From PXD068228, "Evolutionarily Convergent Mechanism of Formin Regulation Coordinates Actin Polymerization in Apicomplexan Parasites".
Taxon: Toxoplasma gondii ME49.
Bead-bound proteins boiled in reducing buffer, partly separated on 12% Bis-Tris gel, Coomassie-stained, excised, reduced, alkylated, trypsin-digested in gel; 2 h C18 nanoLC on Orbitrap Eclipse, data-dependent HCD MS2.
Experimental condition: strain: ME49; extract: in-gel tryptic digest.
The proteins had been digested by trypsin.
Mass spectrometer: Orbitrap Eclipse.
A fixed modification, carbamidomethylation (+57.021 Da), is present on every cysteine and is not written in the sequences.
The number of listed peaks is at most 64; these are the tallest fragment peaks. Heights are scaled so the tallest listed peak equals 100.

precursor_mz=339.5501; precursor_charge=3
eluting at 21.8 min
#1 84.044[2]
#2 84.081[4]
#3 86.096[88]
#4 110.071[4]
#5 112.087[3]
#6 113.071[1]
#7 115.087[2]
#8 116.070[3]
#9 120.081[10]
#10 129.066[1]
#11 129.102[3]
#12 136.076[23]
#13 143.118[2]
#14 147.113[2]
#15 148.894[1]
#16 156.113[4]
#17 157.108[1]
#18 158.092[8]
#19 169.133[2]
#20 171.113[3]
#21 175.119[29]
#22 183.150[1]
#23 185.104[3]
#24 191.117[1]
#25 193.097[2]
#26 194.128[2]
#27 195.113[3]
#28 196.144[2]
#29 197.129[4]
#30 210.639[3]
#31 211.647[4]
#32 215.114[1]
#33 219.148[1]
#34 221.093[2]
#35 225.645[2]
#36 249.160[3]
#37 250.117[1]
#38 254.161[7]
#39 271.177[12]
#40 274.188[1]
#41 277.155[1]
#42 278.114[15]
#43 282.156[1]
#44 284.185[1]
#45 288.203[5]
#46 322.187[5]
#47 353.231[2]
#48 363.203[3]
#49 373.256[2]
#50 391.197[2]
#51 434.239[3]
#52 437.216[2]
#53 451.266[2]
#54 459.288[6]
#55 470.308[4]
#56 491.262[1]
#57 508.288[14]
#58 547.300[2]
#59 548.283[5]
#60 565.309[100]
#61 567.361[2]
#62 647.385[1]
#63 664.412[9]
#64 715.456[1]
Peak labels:
ion	m/z
y1	175.119
y2	274.188
y3	373.256
y4	470.308
y5	567.361
y5++	284.185
y6	664.412
y8++	459.288
b2	197.129
b3	353.231
b4++	225.645
y1-H2O	157.108
y1-NH3	158.092
y6-NH3	647.385
a2	169.133
R-NH3 immonium	112.087
Suggested sequence: VPRPPPVVR, 0.99
Modifications: none | Elemental formula: C47H81N15O10 | Precursor mass error: -0.6 ppm | Explained intensity: 18% | Cleavages seen: 8 of 8 | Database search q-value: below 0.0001 | Protein match: Uncharacterized protein (TGME49_239800, S8F4N2) | Residues: 159-167 | Organism: Toxoplasma gondii | Neutral mass: 1015.628 Da | Residues the ladder does not order: none